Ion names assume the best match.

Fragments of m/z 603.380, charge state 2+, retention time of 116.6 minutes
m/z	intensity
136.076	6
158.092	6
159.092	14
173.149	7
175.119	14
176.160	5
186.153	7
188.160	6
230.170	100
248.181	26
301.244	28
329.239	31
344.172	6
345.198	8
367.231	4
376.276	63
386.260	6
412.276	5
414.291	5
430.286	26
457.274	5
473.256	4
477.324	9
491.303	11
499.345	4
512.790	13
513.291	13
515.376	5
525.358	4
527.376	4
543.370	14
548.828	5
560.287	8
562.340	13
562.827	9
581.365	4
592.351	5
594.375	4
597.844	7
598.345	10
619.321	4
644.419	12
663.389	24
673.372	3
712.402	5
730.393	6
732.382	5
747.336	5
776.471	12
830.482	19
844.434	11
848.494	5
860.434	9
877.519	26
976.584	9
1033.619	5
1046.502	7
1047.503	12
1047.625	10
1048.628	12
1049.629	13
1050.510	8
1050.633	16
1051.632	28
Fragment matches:
| m/z | ion |
|---|---|
| 376.276 | y1+ |
| 491.303 | y2+ |
| 562.340 | y3+ |
| 663.389 | y4+ |
| 776.471 | y5+ |
| 877.519 | y6+ |
| 329.239 | b1+ |
| 430.286 | b2+ |
| 543.370 | b3+ |
| 644.419 | b4+ |
| 830.482 | b6+ |
| 412.276 | b2-H2O+ |
| 525.358 | b3-H2O+ |
| 301.244 | a1+ |
| 515.376 | a3+ |
| 594.375 | prec-H2O++ |
| 230.170 | intact tag |
Shortlist:
- (tmt)-VTITADK(tmt) | 0.50
- (tmt)-VTLTADK(tmt) | 0.50
Measured neutral mass: 1204.745 Da
Likely co-fragmented peptide: (tmt)-DQSLGNWR, charge 2, m/z 602.82; its peaks: y1+ 175.119, b2+ 473.256, b3+ 560.287, b4+ 673.372, b5+ 730.393, y6+ 732.382, b6+ 844.434, y7+ 860.434

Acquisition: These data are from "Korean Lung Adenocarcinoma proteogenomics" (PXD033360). The sample material stems from Homo sapiens. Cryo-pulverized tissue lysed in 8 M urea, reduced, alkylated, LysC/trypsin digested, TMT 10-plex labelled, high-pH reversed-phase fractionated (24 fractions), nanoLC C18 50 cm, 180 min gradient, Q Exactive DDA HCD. The sample: material: lung tissue; clinical group: never-smoker lung adenocarcinoma without EGFR or ALK alteration; extract: tryptic peptides, high-pH reversed-phase fraction, global proteome; fraction: 7. Proteolysis: trypsin. The instrument in this experiment was Q Exactive; ions were fragmented by HCD.